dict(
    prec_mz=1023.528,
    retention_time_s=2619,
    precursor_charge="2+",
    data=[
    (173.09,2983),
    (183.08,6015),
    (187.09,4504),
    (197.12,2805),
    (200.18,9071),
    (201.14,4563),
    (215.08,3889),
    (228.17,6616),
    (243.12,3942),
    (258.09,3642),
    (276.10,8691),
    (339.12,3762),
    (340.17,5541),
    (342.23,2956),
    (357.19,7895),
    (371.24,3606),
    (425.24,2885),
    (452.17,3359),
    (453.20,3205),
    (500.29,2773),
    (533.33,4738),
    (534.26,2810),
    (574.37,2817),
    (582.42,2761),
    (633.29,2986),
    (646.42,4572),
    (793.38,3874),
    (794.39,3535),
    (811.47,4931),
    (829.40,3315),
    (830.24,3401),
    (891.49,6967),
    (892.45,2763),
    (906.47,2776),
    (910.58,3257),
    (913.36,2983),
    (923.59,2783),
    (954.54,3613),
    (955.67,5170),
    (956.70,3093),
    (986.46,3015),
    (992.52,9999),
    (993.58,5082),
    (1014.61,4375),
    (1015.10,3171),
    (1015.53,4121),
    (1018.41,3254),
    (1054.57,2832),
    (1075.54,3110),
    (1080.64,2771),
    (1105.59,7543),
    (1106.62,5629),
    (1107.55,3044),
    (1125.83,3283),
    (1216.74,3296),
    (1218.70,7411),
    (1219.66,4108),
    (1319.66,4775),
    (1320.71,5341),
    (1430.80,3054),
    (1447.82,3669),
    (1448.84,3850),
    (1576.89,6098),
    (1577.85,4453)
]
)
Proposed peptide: QVEIEQTLLTNMIEEQK (99%)
Mods: none
Calculated mass: 2045.0351 Da
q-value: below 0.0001
Taxon: Nitrosopumilus maritimus
Precursor neutral mass: 2045.041 Da
Order not shown by the fragments: Q1-V2, N11-M12, E14-K17
Fragment assignments: a2 200.18, b2 228.17, b3-H2O 339.12, b3-NH3 340.17, b3 357.19, y4 533.33, b5-NH3 582.42, y5 646.42, b7-NH3 811.47, y7 891.49, y7 isotope 892.45, b8-H2O 923.59, y8 992.52, y8 isotope 993.58, parent-H2O^2+ 1014.61, b9 1054.57, y9 1105.59, y9 isotope 1106.62, y10 1218.70, y10 isotope 1219.66, y11 1319.66, y12 1447.82, y12 isotope 1448.84, y13 1576.89, y13 isotope 1577.85

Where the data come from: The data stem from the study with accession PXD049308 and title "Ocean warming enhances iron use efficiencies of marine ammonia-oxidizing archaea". Species sampled: Nitrosopumilus maritimus SCM1. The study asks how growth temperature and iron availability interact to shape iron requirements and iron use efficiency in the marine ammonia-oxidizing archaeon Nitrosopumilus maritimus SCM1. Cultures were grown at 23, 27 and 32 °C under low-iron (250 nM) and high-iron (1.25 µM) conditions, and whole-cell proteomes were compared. Sample conditions: strain: SCM1; material: whole cells; medium: trace metal clean medium with 1 mM ammonia. The enzyme used for digestion was trypsin. The instrument in this experiment was Orbitrap Fusion. The fragment scans are low resolution (about ±0.5 m/z).